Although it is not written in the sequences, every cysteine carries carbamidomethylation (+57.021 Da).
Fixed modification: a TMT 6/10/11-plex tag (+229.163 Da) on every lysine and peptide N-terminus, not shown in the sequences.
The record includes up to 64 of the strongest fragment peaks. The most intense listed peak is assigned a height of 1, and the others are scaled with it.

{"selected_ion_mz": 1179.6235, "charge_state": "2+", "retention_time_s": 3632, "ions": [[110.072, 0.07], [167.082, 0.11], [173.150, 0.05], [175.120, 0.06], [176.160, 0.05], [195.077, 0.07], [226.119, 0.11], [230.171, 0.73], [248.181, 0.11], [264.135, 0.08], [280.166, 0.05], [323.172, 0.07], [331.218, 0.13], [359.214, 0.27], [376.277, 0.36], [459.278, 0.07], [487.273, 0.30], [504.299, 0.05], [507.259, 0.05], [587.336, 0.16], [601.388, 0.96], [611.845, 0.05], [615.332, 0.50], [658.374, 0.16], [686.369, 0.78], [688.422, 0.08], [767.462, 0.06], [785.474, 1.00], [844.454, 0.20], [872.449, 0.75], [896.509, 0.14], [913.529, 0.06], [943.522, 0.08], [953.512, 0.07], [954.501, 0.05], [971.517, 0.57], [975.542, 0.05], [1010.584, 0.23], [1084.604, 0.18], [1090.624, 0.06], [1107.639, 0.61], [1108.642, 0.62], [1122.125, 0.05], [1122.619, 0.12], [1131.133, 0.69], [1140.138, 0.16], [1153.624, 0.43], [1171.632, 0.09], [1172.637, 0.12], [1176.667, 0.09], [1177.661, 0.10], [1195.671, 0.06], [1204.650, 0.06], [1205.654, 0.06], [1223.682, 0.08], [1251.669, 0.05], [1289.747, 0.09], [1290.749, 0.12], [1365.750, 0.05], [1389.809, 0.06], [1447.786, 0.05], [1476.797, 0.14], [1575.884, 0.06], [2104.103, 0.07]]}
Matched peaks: 226.12 is PQ internal, 230.17 is cleaved tag, 323.17 is PPQ internal, 331.22 is a1, 359.21 is b1, 376.28 is y1, 459.28 is a2, 487.27 is b2, 507.26 is PPQPS internal, 587.34 is a3, 601.39 is y3, 615.33 is b3, 658.37 is a4, 686.37 is b4, 688.42 is y4, 767.46 is y5-H2O, 785.47 is y5, 844.45 is a5, 872.45 is b5, 896.51 is y6-NH3, 913.53 is y6, 943.52 is a6, 953.51 is b6-H2O, 971.52 is b6, 1010.58 is y7, 1084.60 is b7, 1107.64 is y8, 1108.64 is y8 iso1, 1153.62 is b8-H3PO4, 1176.67 is y9-H3PO4, 1177.66 is y9-H3PO4 iso1, 1289.75 is y10-H3PO4, 1290.75 is y10-H3PO4 iso1
Best match: EQQAWVIS(+79.97)PPQPSPQK
Probability correct: 99%
Other candidates: none
Mods: phosphorylation on S8 | Molecular formula: C98[13C]8H167N24[15N]2O32P | Calculated monoisotopic mass: 2357.2186 Da | Cleavages seen: 14 of 15 | Source protein: Calmodulin-regulated spectrin-associated protein 2 (Camsap2, Q8C1B1) | Protein positions: 898-913 | Taxon: Mus musculus | Order not fixed by the main ion series: P14-Q15

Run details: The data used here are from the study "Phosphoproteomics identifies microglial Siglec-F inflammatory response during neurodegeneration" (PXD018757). This one is from Mus musculus. Recorded for this sample: method: TMT labelled, phosphopeptide enrichment, LC-MS/MS. The proteins had been digested by trypsin. MS2 fragmentation method: HCD.